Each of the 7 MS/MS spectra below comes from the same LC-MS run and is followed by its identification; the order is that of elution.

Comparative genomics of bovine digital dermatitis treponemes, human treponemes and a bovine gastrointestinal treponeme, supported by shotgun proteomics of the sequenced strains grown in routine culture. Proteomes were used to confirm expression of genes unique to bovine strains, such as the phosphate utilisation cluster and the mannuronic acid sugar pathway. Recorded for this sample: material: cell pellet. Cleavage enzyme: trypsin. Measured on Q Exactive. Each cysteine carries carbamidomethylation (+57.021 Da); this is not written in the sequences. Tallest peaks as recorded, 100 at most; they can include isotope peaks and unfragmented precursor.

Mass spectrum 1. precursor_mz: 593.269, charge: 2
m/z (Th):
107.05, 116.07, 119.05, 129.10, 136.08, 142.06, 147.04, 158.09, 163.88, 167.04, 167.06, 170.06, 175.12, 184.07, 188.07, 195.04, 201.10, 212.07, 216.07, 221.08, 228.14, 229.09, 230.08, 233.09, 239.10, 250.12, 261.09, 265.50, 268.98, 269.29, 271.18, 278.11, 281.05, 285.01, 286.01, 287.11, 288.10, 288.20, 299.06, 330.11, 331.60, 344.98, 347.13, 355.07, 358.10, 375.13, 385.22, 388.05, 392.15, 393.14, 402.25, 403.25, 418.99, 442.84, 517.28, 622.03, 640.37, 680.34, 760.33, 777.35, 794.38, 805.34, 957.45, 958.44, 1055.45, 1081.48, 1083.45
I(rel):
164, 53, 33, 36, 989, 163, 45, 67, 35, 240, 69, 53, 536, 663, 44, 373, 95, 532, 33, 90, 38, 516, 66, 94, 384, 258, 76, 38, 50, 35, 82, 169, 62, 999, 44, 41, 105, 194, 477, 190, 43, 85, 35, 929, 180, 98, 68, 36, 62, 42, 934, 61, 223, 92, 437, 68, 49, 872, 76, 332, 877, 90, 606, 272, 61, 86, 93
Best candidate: NNYNYDNLR
P(correct): 0.99
Intensity explained: 53%
From protein: Membrane protein insertase YidC (yidC, A0AA87TFL3)
Observed mass: 1184.523 Da
Order not shown by the fragments: none
Assignments:
  175.12 y1+
  288.20 y2+
  402.25 y3+
  517.28 y4+
  680.34 y5+
  794.38 y6+
  957.45 y7+
  229.09 b2+
  392.15 b3+
  158.09 y1-NH3+
  271.18 y2-NH3+
  385.22 y3-NH3+
  777.35 y6-NH3+
  212.07 b2-NH3+
  375.13 b3-NH3+
  201.10 a2+
  228.14 int NL
  230.08 int DN
  250.12 int NY-CO
  278.11 int NY
  393.14 int NYD
  136.08 imm Y
  403.25 y3+ isotope

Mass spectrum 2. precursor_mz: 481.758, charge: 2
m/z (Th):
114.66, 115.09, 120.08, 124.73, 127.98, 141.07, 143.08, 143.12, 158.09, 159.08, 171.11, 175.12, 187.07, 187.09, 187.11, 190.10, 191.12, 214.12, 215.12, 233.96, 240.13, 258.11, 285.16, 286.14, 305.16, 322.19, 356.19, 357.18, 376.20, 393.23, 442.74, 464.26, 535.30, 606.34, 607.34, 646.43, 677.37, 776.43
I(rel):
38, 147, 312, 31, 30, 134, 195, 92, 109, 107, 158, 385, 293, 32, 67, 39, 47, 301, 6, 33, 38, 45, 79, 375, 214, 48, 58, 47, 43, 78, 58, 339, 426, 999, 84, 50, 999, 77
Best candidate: ADVAAAAAFR
P(correct): 0.99
Intensity explained: 89%
From protein: 2',3'-cyclic-nucleotide 2'-phosphodiesterase/3'-nucleotidase (HMPREF9195_00555, A0AA87TFS9)
Observed mass: 961.501 Da
Order not shown by the fragments: A1-D2
Assignments:
  175.12 y1+
  322.19 y2+
  393.23 y3+
  464.26 y4+
  535.30 y5+
  606.34 y6+
  677.37 y7+
  776.43 y8+
  187.07 b2+
  286.14 b3+
  357.18 b4+
  158.09 y1-NH3+
  305.16 y2-NH3+
  376.20 y3-NH3+
  159.08 a2+
  115.09 int AA-CO
  143.08 int AA
  143.12 int VA-CO
  171.11 int VA
  214.12 int AAA
  285.16 int AAAA
  120.08 imm F
  215.12 int AAA isotope
  607.34 y6+ isotope

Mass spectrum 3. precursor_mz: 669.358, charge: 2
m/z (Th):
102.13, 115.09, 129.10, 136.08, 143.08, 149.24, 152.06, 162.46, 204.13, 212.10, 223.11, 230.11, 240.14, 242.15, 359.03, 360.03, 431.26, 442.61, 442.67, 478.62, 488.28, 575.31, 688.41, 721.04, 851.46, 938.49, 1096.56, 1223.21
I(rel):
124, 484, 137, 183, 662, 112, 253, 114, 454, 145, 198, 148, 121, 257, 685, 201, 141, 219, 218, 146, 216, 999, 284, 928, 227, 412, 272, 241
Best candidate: AAVSASYLSGGGLGK
P(correct): 0.99
Intensity explained: 55%
From protein: Alpha-2-macroglobulin domain-containing protein (HMPREF9195_01660, A0AA87NR55)
Observed mass: 1336.701 Da
Order not shown by the fragments: S4-A5, G11-L13, G14-K15
Assignments:
  204.13 y2+
  431.26 y5+
  488.28 y6+
  575.31 y7+
  688.41 y8+
  851.46 y9+
  938.49 y10+
  1096.56 y12+
  143.08 b2+
  242.15 b3+
  129.10 y1-H2O+
  115.09 a2+
  136.08 imm Y

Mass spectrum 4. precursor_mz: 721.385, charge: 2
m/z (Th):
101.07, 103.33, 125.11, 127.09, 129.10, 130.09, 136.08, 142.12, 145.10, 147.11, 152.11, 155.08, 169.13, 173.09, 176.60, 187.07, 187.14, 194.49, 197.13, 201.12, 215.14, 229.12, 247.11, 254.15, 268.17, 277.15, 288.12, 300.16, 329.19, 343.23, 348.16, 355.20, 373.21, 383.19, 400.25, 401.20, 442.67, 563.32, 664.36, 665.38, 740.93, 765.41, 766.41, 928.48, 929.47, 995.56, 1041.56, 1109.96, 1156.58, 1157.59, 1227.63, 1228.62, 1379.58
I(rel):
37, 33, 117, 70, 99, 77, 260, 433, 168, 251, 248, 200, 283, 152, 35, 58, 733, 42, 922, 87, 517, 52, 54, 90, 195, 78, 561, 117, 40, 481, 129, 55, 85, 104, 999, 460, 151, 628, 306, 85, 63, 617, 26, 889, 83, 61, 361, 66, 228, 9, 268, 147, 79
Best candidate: LTADIYTTYGPVK
P(correct): 0.99
Intensity explained: 83%
From protein: TonB-dependent receptor (HMPREF9195_01550, A0AA87NL83)
Observed mass: 1440.755 Da
Order not shown by the fragments: L1-T2, P11-V12
Assignments:
  147.11 y1+
  343.23 y3+
  400.25 y4+
  563.32 y5+
  664.36 y6+
  765.41 y7+
  928.48 y8+
  1041.56 y9+
  1156.58 y10+
  1227.63 y11+
  215.14 b2+
  401.20 b4+
  129.10 y1-H2O+
  130.09 y1-NH3+
  197.13 b2-H2O+
  268.17 b3-H2O+
  383.19 b4-H2O+
  187.14 a2+
  373.21 a4+
  127.09 int GP-CO
  145.10 int TA-CO
  155.08 int GP
  173.09 int TA
  187.07 int AD
  201.12 int DI-CO
  229.12 int DI
  254.15 int GPV
  277.15 int IY
  288.12 int TAD
  300.16 int ADI
  136.08 imm Y
  766.41 y7+ isotope
  929.47 y8+ isotope
  1157.59 y10+ isotope

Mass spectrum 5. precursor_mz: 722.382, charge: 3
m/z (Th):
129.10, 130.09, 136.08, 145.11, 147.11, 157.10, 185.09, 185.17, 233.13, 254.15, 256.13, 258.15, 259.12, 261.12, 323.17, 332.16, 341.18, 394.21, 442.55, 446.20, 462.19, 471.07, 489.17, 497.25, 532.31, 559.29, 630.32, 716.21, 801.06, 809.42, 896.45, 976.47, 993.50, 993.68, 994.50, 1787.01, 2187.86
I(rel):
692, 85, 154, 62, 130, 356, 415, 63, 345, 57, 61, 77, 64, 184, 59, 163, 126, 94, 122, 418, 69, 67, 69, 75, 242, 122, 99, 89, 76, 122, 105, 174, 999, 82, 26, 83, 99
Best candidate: GVTTAPYANIALPSYNNTGIK
P(correct): 0.90
Intensity explained: 79%
From protein: Outer membrane efflux protein (HMPREF9195_01034, A0AA87TF86)
Observed mass: 2164.124 Da
Order not shown by the fragments: G1-V2, T4-L12, Y15-N16, N17-I20
Assignments:
  147.11 y1+
  532.31 y5+
  809.42 y7+
  896.45 y8+
  993.50 y9+
  497.25 y9++
  157.10 b2+
  258.15 b3+
  130.09 y1-NH3+
  976.47 y9-NH3+
  341.18 b4-H2O+
  129.10 a2+
  185.09 int PS
  233.13 int PY-CO
  261.12 int PY
  332.16 int APY
  446.20 int PYAN
  559.29 int PYANI
  136.08 imm Y
  994.50 y9+ isotope

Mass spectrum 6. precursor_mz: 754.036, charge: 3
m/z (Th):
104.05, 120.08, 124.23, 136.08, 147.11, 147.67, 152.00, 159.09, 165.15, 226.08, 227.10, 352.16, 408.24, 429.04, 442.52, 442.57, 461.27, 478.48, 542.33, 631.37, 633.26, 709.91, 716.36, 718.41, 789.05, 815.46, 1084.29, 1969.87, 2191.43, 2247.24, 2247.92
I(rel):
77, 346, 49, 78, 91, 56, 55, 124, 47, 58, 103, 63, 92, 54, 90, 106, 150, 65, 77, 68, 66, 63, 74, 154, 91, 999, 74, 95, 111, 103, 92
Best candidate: TGSWGGSPEMVENIPSGIGSGLK
P(correct): 0.90
Intensity explained: 51%
From protein: Ig-like domain-containing protein (HMPREF9195_00510, A0AA87TFS6)
Observed mass: 2259.086 Da
Order not shown by the fragments: T1-S7, P8-I14, G17-I18, G19-L22
Assignments:
  147.11 y1+
  461.27 y5+
  631.37 y7+
  718.41 y8+
  815.46 y9+
  408.24 y9++
  633.26 b7+
  227.10 int PE
  104.05 imm M
  159.09 imm W

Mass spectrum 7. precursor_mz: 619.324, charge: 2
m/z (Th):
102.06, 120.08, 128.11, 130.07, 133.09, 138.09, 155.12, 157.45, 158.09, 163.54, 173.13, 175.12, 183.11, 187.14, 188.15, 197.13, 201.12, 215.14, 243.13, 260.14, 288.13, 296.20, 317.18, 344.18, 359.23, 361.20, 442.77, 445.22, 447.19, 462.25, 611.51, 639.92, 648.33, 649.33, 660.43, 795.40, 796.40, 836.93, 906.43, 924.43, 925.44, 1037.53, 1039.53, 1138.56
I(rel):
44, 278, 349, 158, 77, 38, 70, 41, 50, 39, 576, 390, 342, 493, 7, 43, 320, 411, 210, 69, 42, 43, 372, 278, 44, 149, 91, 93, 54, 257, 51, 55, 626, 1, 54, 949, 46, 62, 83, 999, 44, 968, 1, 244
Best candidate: VTLEFWTWR
P(correct): 0.99
Intensity explained: 84%
From protein: Uncharacterized protein (HMPREF9195_01512, A0AA87NTU1)
Observed mass: 1236.633 Da
Order not shown by the fragments: none
Assignments:
  175.12 y1+
  361.20 y2+
  462.25 y3+
  648.33 y4+
  795.40 y5+
  924.43 y6+
  1037.53 y7+
  1138.56 y8+
  201.12 b2+
  158.09 y1-NH3+
  344.18 y2-NH3+
  445.22 y3-NH3+
  906.43 y6-H2O+
  183.11 b2-H2O+
  296.20 b3-H2O+
  173.13 a2+
  187.14 int TL-CO
  197.13 int TL-H2O
  215.14 int TL
  243.13 int LE
  260.14 int WT-CO
  288.13 int WT
  102.06 imm E
  120.08 imm F
  188.15 int TL-CO isotope
  649.33 y4+ isotope
  796.40 y5+ isotope
  925.44 y6+ isotope